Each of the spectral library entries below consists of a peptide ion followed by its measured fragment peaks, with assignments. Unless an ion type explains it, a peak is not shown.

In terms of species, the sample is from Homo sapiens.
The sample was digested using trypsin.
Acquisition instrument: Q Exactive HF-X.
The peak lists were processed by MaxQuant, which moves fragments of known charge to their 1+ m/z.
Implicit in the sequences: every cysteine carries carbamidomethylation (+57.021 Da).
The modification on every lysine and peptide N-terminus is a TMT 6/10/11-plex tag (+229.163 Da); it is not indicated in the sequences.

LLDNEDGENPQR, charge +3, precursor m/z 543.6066
101.071	9	imm. Q
102.055	50	imm. E
112.087	9	imm. R-17
158.093	11	y1-17
175.119	83	y1
187.072	9	int(GE)
200.619	11	y3(2+)
226.083	9	int(NE-18)
226.119	17	int(PQ)
230.171	100	tag ion
244.094	5	int(NE)
286.152	12	y2-17
303.178	10	y2
315.260	21	a1
343.255	65	b1
383.205	21	y3-17
400.231	65	y3
428.345	5	a2
456.340	46	b2
497.248	11	y4-17
514.275	37	y4
571.367	80	b3
643.318	9	y5
657.417	6	a4
685.410	40	b4
700.340	36	y6
815.368	17	y7
912.451	6	b6-17
929.478	6	b6
How sure: confident, 99%

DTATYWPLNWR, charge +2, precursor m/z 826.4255
112.087	4	imm. R-17
136.076	22	imm. Y
158.093	7	y1-17
159.092	22	imm. W
175.119	35	y1
230.171	100	tag ion
325.188	9	int(PLN)
344.173	4	y2-17
345.198	14	b1
361.199	5	y2
418.250	5	a2
446.246	6	b2
458.216	5	y3-17
517.283	5	b3
618.331	11	b4
668.353	6	y5-17
685.381	9	y5
753.399	5	a5
763.386	4	b5-18
781.396	16	b5
871.460	4	y6
967.474	8	b6
1307.656	9	y10
How sure: confident, 99%

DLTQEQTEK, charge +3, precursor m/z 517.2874
101.071	31	imm. Q
102.055	25	imm. E
230.171	100	tag ion
345.198	44	b1
376.277	74	y1
430.287	10	a2
458.283	41	b2
487.309	14	y2-18
505.320	33	y2
531.335	7	a3
541.320	50	b3-18
559.330	39	b3
606.368	32	y3
659.394	8	a4
669.382	10	b4-18
687.389	28	b4
717.400	6	y4-17
How sure: confident, 99%

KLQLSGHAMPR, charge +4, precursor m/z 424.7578
110.072	100	imm. H
112.087	5	imm. R-17
158.093	8	y1-17
175.119	33	y1
230.171	56	tag ion
255.146	22	y2-17
272.172	18	y2
403.213	11	y3
471.332	7	b4(2+)
474.250	42	y4
559.435	5	a1
587.430	7	b1
611.310	12	y5
672.520	5	a2
700.514	11	b2
755.364	5	y7
800.578	18	a3
828.573	53	b3
1000.693	12	a5
1010.677	6	b5-18
1028.689	46	b5
1067.697	7	b6-18
How sure: confident, 99%